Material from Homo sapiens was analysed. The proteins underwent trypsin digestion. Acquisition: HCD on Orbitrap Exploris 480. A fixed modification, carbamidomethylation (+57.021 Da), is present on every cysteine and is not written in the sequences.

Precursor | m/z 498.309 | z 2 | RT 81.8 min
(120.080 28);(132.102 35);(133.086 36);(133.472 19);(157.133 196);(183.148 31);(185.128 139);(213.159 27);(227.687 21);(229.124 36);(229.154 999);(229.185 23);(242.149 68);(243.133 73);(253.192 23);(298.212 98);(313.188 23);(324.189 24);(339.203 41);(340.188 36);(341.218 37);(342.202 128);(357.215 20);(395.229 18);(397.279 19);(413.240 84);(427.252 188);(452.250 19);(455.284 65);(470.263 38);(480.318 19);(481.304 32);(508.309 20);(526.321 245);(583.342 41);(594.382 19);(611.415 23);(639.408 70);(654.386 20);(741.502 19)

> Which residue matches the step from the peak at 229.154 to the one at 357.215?
For a gap of 128.061, the match is glutamine (Q), with residue mass 128.059.

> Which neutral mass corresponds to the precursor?
994.603 Da, which is the difference m/z − 1.00728 multiplied by 2.

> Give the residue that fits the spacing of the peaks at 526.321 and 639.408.
The spacing comes out at 113.087. That corresponds to leucine or isoleucine (L/I), residue mass 113.084.

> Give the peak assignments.
y1 +L at 132.102, y2 +P at 229.154, y3 +Q at 357.215, b2 +AL at 185.128, b3 +I at 298.212, b4 +E at 427.252, b5 +V at 526.321, b6 +L at 639.408, y3-H2O at 339.203, y3-NH3 at 340.188, b5-H2O at 508.309, a2 at 157.133, a6 at 611.415, int. VL at 213.159, int. LQ at 242.149, int. IE at 243.133, int. IEV-H2O at 324.189, int. VLQ at 341.218, int. IEV at 342.202, int. LIEV at 455.284, int. EVLQ at 470.263

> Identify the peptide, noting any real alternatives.
ALIEVLQPL [confident, 99%]

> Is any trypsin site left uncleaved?
Missed cleavages: none.

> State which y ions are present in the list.
y1, y2 and y3.